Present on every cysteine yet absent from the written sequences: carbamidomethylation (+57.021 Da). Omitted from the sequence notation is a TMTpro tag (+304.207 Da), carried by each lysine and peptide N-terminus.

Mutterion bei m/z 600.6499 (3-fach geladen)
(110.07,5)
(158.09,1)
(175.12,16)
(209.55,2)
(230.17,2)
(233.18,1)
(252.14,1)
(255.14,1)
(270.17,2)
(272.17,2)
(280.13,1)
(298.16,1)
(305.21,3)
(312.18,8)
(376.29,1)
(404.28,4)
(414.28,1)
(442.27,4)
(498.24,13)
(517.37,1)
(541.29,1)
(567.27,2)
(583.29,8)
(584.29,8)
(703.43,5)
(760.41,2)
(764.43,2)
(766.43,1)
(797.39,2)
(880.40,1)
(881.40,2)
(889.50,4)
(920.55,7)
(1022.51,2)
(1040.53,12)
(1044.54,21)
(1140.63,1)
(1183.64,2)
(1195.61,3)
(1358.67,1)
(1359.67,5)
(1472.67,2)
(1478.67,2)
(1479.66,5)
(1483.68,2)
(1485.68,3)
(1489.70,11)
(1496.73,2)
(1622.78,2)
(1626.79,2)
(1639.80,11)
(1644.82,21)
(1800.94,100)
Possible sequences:
- HYCDSEKPR (confidence 0.90)
Modified residues: only the fixed ones | Theoretical neutral mass: 1798.9281 Da | Intensity explained: 14% | Cleavages seen: 5 of 8 | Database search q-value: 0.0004 | Protein match: Testin (TES, A0A9F2R0M0) | Position in protein: 292-300 | Protein's organism: Python bivittatus | Neutral mass: 1798.928 Da
Peak assignments:
(110.07,5) [immonium H]
(158.09,1) [y1-NH3]
(175.12,16) [y1]
(209.55,2) [unassigned]
(230.17,2) [unassigned]
(233.18,1) [unassigned]
(252.14,1) [unassigned]
(255.14,1) [y2-NH3]
(270.17,2) [unassigned]
(272.17,2) [y2]
(280.13,1) [unassigned]
(298.16,1) [unassigned]
(305.21,3) [tag ion]
(312.18,8) [unassigned]
(376.29,1) [unassigned]
(404.28,4) [unassigned]
(414.28,1) [a1]
(442.27,4) [b1]
(498.24,13) [unassigned]
(517.37,1) [unassigned]
(541.29,1) [unassigned]
(567.27,2) [unassigned]
(583.29,8) [unassigned]
(584.29,8) [unassigned]
(703.43,5) [unassigned]
(760.41,2) [unassigned]
(764.43,2) [unassigned]
(766.43,1) [unassigned]
(797.39,2) [unassigned]
(880.40,1) [b4]
(881.40,2) [unassigned]
(889.50,4) [unassigned]
(920.55,7) [y5]
(1022.51,2) [unassigned]
(1040.53,12) [unassigned]
(1044.54,21) [unassigned]
(1140.63,1) [unassigned]
(1183.64,2) [unassigned]
(1195.61,3) [y7]
(1358.67,1) [y8]
(1359.67,5) [unassigned]
(1472.67,2) [unassigned]
(1478.67,2) [unassigned]
(1479.66,5) [unassigned]
(1483.68,2) [unassigned]
(1485.68,3) [unassigned]
(1489.70,11) [unassigned]
(1496.73,2) [unassigned]
(1622.78,2) [unassigned]
(1626.79,2) [unassigned]
(1639.80,11) [unassigned]
(1644.82,21) [unassigned]
(1800.94,100) [unassigned]

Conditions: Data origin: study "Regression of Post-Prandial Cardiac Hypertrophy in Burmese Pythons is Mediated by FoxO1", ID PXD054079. Biological source: Python bivittatus. Protease: trypsin. MS instrument: Q Exactive HF-X. Where isotope peaks gave a fragment's charge, it was converted to its singly charged m/z.